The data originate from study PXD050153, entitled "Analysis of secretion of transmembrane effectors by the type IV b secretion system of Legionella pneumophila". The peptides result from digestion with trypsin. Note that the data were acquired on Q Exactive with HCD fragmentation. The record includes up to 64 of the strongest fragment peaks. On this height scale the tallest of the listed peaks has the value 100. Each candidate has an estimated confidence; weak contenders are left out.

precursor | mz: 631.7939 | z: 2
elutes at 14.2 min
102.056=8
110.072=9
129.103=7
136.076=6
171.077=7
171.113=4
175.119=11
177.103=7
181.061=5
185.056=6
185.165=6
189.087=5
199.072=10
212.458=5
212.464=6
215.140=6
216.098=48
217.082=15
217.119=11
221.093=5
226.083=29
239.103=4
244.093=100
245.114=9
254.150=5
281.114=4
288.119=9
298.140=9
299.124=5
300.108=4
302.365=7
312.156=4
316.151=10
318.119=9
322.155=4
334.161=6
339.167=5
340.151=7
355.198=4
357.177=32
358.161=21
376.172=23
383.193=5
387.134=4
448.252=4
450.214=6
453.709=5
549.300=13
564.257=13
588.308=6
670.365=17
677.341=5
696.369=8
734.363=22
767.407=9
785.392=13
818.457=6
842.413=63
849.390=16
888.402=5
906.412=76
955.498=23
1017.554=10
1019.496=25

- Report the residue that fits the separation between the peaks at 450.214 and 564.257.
  Measured gap 114.043 versus residue mass 114.043: a match to asparagine (N).

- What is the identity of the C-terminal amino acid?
  Residue: arginine (R).

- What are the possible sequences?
  NEIGN(+0.98)GLNQM(+15.99)R
Match confidence: high, 99%

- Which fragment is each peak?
  102.056 [imm. E], 171.113 [internal IG], 175.119 [y1], 216.098 [a2], 226.083 [b2-H2O], 244.093 [b2], 322.155 [y2], 339.167 [b3-H2O], 340.151 [b3-NH3], 357.177 [b3], 450.214 [y3], 453.709 [y8 2+], 564.257 [y4], 670.365 [y6-CH4SO], 677.341 [y5], 734.363 [y6], 785.392 [y7-CH4SO], 842.413 [y8-CH4SO], 849.390 [y7], 906.412 [y8], 955.498 [y9-CH4SO], 1019.496 [y9]

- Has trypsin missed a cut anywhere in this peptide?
  None present.